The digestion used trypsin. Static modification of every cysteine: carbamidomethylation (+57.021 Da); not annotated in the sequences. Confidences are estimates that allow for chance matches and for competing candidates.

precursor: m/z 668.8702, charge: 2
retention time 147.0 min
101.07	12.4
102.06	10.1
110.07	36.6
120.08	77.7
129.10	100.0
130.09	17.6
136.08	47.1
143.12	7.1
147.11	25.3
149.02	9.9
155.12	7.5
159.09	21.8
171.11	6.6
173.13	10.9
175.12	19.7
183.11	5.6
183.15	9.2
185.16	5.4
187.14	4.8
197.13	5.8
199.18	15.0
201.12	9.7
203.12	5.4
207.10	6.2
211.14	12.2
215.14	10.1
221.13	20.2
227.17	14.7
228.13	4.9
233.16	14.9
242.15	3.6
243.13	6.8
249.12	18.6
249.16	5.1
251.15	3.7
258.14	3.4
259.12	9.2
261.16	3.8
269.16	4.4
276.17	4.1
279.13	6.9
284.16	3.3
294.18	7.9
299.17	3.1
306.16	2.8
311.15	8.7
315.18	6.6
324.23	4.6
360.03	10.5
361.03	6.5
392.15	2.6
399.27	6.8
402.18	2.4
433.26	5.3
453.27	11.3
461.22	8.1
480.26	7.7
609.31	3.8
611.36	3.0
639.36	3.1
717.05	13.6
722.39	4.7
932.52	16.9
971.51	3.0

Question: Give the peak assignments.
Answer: 147.11: y1 +K, 294.18: y2 +F, 480.26: y3 +W, 609.31: y4 +E, 722.39: y5 +L, 932.52: y7 +PL, 129.10: y1-H2O, 130.09: y1-NH3, 276.17: y2-H2O, 299.17: b5-H2O^2, 102.06: a1, 249.12: a2, 324.23: int PLL, 453.27: int PLLE, 639.36: int PLLEW, 120.08: immonium F, 159.09: immonium W

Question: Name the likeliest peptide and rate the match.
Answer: EFKPLLEWFK
Conf.: 99%
Also possible: -

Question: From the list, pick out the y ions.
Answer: y1, y2, y3, y4, y5 and y7.

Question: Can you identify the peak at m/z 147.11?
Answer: m/z 147.11 represents y1, namely the last residue (K), charge 1+.

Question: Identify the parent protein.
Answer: HATPase_c domain-containing protein (A0A5K4FAB9), residues 606 to 615 (other genes whose proteins hold it: 2).